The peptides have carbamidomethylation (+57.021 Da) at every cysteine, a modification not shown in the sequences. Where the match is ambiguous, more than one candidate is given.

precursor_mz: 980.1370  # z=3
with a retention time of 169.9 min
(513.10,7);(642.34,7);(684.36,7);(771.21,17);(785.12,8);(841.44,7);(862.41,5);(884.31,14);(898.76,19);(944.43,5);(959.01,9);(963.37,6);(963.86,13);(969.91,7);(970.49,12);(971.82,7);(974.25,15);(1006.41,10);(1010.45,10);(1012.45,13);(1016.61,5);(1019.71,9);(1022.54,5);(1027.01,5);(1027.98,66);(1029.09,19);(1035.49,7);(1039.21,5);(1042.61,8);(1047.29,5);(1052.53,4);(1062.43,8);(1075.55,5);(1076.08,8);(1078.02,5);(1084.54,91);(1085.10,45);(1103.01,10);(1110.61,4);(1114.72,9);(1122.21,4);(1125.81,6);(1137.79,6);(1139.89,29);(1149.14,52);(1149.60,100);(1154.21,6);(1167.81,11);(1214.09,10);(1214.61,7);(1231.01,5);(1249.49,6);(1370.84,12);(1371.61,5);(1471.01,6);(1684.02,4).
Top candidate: [Gln->pyro-Glu]-QMAQAEEIEEDLPEVTVASADLKPGER [0.90]
Modified residues: cyclisation to pyroglutamate on the N-terminus
Monoisotopic mass: 2937.3913 Da
Protein's organism: Desulfococcus multivorans
Precursor neutral mass: 2937.389 Da
Residues whose order the peaks leave open: Q1-A5, E10-D11, P13-R27
Fragment matches: 1084.54 -> y20++, 1027.98 -> y19++, 1149.14 -> y21++, 898.76 -> b16++ or y17++, 771.21 -> b7, 974.25 -> precursor-H2O+++, 884.31 -> b8, 963.86 -> y18++, 1214.09 -> y22++, 785.12 -> y15++, 841.44 -> y16++, 513.10 -> b5, 642.34 -> b6, 1075.55 -> y20-H2O++

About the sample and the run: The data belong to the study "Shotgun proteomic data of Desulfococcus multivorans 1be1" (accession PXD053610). The sample derives from Desulfococcus multivorans DSM 2059. The enzyme used for digestion was trypsin. Acquisition instrument: Bruker Daltonics amaZon series. Expect fragment mass errors of up to 0.5 m/z.